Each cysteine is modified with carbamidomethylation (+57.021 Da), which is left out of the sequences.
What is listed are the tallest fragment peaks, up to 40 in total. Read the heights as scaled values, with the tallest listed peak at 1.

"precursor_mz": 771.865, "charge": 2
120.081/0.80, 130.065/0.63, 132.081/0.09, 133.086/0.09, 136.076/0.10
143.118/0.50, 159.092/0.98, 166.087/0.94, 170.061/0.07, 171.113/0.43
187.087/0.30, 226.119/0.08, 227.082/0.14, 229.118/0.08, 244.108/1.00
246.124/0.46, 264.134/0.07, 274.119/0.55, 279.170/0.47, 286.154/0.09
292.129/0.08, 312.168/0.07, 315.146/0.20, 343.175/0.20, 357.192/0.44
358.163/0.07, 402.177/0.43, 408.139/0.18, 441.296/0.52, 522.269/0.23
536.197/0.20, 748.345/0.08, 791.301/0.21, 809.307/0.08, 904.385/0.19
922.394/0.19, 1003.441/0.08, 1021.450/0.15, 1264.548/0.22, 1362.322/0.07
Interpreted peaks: 120.081 imm. F, 136.076 imm. Y, 143.118 int(GL-CO), 159.092 imm. W, 166.087 y(1), 171.113 int(GL), 229.118 int(DL), 244.108 int(WG), 246.124 a(2), 264.134 int(QY-CO), 274.119 b(2), 279.170 y(2), 286.154 int(VW), 292.129 int(QY), 315.146 int(WQ), 343.175 int(VWG), 357.192 int(WGL), 358.163 int(EDL), 402.177 b(3), 408.139 int(YED), 522.269 y(4), 536.197 int(QYED), 791.301 b(6)-H2O, 809.307 b(6), 904.385 b(7)-H2O, 922.394 b(7), 1003.441 b(8)-H2O, 1021.450 b(8), 1264.548 b(10)
Rank 1: SWQYEDLVWGLF, 99%
Chemical formula: C76H99N15O20 | Theoretical neutral mass: 1541.7191 Da | Matched intensity: 82% | Backbone bonds with an ion: 7 of 11 | Termini: one end was not made by the enzyme | Order taken from the database: S1-W2, Y4-D6, W9-G10

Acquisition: Sample origin: Sordaria macrospora. Mycelium grown 3 d in liquid BMM; anti-TagRFP-T immunoprecipitation on Protein G Dynabeads; SDS-PAGE, lanes cut into 4 pieces, tryptic in-gel digestion, C18 StageTips; nanoLC C18 94 min gradient, Q Exactive HF, top10 HCD DDA; MaxQuant LFQ. Cleavage enzyme: trypsin. Acquisition was done on Q Exactive HF. The peak lists were processed by MaxQuant, which moves fragments of known charge to their 1+ m/z.